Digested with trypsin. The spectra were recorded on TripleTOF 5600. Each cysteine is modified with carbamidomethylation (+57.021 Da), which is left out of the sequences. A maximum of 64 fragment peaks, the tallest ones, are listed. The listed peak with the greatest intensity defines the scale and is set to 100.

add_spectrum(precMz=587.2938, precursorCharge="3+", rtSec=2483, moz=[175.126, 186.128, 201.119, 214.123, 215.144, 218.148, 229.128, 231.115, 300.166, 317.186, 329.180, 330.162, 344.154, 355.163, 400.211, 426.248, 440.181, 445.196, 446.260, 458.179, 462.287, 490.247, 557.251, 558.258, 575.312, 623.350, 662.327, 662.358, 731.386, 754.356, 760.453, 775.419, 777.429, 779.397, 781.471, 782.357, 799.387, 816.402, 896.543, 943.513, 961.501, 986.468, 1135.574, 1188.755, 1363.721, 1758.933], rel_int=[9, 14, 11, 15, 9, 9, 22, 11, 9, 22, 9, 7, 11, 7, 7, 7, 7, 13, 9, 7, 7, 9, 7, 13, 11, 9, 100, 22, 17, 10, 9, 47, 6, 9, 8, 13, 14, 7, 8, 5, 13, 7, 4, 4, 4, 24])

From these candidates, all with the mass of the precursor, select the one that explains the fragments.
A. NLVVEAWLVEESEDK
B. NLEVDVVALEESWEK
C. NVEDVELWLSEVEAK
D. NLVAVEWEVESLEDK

C, NVEDVELWLSEVEAK. In terms of matched b and y ions, the counts are 0 for A, 0 for B, 9 for C and 0 for D.

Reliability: 99%
Peaks accounted for: 218.148 y2+, 446.260 y4+, 575.312 y5+, 662.327 y6+, 775.419 y7+, 961.501 y8+, 214.123 b2+, 557.251 b5+, 799.387 b7+, 329.180 y3-H2O+, 330.162 y3-NH3+, 440.181 b4-H2O+, 782.357 b7-NH3+, 445.196 int(SEVE)